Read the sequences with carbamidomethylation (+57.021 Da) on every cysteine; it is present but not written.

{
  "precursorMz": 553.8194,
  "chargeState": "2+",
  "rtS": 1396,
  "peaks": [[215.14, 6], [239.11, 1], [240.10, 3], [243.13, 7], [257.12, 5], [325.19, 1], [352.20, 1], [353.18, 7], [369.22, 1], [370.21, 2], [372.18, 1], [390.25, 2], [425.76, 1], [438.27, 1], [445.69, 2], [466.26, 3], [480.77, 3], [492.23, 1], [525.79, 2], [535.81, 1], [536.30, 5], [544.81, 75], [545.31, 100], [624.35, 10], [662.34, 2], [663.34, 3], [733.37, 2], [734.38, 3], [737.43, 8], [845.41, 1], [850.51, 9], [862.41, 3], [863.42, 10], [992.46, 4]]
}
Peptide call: QQLLAYRSK - confident
Modified residues: none
Molecular formula: C49H83N15O14
Backbone bonds with an ion: 5 of 8
Ion assignments: b2-H2O at 239.11; b2-NH3 at 240.10; b2 at 257.12; b3-H2O at 352.20; b3-NH3 at 353.18; y6++ at 369.22; b3 at 370.21; y3 at 390.25; y7++ at 425.76; b4-NH3 at 466.26; b8++ at 480.77; parent-H2O++ at 544.81; parent-NH3++ at 545.31; y5 at 624.35; y6 at 737.43; y7 at 850.51

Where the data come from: The sample: run type: standard. Note that fragmentation was by HCD. The sample consists of synthetic peptides.